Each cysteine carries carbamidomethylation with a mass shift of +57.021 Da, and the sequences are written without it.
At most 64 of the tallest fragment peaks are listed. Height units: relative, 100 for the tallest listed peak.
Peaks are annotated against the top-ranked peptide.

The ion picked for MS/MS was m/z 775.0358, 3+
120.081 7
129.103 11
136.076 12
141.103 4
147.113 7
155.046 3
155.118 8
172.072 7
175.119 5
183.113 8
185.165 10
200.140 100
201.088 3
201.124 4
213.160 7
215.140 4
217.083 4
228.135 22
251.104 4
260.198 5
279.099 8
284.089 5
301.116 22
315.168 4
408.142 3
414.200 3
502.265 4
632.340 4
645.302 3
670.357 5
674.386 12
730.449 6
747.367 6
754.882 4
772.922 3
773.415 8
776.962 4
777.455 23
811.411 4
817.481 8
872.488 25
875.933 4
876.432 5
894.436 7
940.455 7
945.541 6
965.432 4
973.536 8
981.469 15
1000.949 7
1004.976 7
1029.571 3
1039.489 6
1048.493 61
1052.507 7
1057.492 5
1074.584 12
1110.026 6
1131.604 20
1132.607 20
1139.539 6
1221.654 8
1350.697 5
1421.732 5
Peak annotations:
147.11: y1 +K
674.39: y6
872.49: y8 +PT
973.54: y9 +T
1074.58: y10 +T
1221.65: y11 +F
1350.70: y12 +E
1421.73: y13 +A
811.41: y15^2 +AE
875.93: y16^2 +E
940.46: y17^2 +E
1004.98: y18^2 +E
1048.49: y19^2 +S
228.14: b2 +NI
315.17: b3 +S
129.10: y1-H2O
1039.49: y19-H2O^2
200.14: a2
183.11: internal IS-H2O
201.09: internal EA
201.12: internal IS
217.08: internal SE
120.08: imm. F
876.43: y16^2+i
Candidate sequences:
1. NISEEEAEAEFTTPTPSNTKK: 99%
Mods: none; Error: -0.3 ppm; Explained intensity: 53%; Bonds covered: 13 of 20; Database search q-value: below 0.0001; Neutral mass: 2322.086 Da

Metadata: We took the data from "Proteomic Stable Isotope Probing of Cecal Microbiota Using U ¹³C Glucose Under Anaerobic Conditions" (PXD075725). Proteolysis was carried out with trypsin. MS2 spectra: HCD, acquired on Orbitrap Fusion Lumos.